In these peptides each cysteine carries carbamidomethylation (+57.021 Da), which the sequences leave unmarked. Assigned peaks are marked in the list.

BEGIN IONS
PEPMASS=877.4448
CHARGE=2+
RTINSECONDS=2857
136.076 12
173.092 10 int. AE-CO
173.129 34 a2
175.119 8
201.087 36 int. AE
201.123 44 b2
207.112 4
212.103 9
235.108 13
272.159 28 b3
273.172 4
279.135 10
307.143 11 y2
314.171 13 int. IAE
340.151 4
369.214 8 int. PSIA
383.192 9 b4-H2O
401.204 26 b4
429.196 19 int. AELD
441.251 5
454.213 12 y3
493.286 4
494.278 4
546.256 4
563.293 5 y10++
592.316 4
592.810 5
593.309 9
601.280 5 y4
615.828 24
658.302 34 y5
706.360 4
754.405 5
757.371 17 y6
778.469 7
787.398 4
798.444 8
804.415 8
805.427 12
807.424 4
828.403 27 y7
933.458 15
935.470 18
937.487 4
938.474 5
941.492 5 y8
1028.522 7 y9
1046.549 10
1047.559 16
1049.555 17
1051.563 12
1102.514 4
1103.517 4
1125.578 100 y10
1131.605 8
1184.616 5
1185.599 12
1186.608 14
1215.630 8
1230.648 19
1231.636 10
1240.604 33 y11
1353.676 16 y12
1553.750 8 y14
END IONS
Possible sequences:
1. SIAELDPSIAVGFFCK (confident, 99%)
Share of listed intensity explained: 59%
Backbone bonds with an ion: 13 of 15
From protein: Cysteine protease ATG4B (ATG4B, Q9Y4P1)
Residues: 309-324
Taxon: Homo sapiens
Observed mass: 1752.875 Da

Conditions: Source organism: Homo sapiens. Conditions of this sample: run type: fraction series; strain: Hep3B; material: cells; health: hepatocellular carcinoma; method: Q Exactive, data-dependent LC-MS/MS; fraction: fraction 14. Ion dissociation was performed by HCD.